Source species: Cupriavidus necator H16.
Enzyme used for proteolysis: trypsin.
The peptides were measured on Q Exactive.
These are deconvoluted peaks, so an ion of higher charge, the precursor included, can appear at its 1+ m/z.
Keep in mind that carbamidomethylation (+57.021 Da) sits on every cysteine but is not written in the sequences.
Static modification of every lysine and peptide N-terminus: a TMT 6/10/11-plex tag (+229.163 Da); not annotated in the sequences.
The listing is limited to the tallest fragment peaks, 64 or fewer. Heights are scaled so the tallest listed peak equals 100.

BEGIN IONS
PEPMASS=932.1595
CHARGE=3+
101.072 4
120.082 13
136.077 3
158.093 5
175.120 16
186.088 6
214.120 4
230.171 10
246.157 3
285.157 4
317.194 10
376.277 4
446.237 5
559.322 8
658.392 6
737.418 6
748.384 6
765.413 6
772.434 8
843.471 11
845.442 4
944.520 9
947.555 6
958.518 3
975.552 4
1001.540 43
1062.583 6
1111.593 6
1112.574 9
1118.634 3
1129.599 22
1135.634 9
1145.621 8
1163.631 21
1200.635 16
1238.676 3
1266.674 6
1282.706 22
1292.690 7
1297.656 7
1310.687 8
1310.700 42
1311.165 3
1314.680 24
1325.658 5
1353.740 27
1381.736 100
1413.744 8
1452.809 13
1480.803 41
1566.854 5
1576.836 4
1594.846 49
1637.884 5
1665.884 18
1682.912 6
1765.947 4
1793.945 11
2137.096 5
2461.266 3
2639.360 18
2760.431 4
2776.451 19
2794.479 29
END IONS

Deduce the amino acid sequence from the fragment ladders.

Charge 3+ and m/z 932.1595 put the neutral mass of the precursor at 2793.457 Da.

y-ion series, C-terminus onward, starting at 19.018 (water plus a proton):
y1 175.120: +156.102 = R
y2 246.157: +71.037 = A
y3 317.194: +71.037 = A
y4 446.237: +129.043 = E
y5 559.322: +113.085 = L/I
y6 658.392: +99.070 = V
y7 772.434: +114.042 = N
y8 843.471: +71.037 = A
y9 944.520: +101.049 = T
y10 1001.540: +57.020 = G
y11 1129.599: +128.059 = Q
y12 1200.635: +71.036 = A
y13 1314.680: +114.045 = N
y14 1413.744: +99.064 = V
Gap from the last y ion to MH+: 1380.72 = a gap, not read here

With a proton (1.007) as the starting point, the b ladder from the N-terminus reads:
b ion 765.413: +764.406 = a gap, not read here
b ion 975.552: +210.139 = a gap that could be L/I + P
b ion 1062.583: +87.031 = S
b ion 1163.631: +101.048 = T
b ion 1310.700: +147.069 = F
b ion 1381.736: +71.036 = A
b ion 1480.803: +99.067 = V
b ion 1594.846: +114.043 = N
b ion 1665.884: +71.038 = A
b ion 1793.945: +128.061 = Q
b ion 2137.096: +343.151 = a gap, not read here

Reading, N- to C-terminus: <764.406><210.139>STFAVNAQGTANVLEAAR (unresolved stretches are given as masses). L is written for L/I.

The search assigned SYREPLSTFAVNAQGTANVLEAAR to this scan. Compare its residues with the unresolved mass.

(tmt)-SYRE accounts for the 764.406 gap (calc. 764.402).
PL accounts for the 210.139 gap (calc. 210.137).
Calculated mass 2793.461 Da; observed 2793.457 Da.

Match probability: 0.99
Explained peaks: b10 1381.74, b12 1594.85, y10 1001.54, b9 1310.70, b11 1480.80, precursor 2794.48, a10 1353.74, y13 1314.68, y11 1129.60, a9 1282.71, b8 1163.63, b13 1665.88, y12 1200.64, y1 175.12, a11 1452.81, imm(F) 120.08, y8 843.47, b14 1793.95, y3 317.19, tag ion 230.17, a8 1135.63, y9 944.52, y11-NH3 1112.57, b8-H2O 1145.62, y7 772.43, y5 559.32, y14 1413.74, b23 2+ 1310.69, y13-NH3 1297.66, b9-H2O 1292.69, b4-NH3 748.38, internal-NA 186.09, a4 737.42, y6 658.39, b4 765.41, a6 947.56, y11-H2O 1111.59, b7 1062.58, y4 446.24, a13 1637.88, a12 1566.85, y1-NH3 158.09, b18 2137.10, internal-VN 214.12, b6 975.55, internal-AVN 285.16, imm(Q) 101.07, b12-H2O 1576.84, b5-NH3 845.44, a14 1765.95, imm(Y) 136.08, b6-NH3 958.52, y2 246.16, b21-NH3 2461.27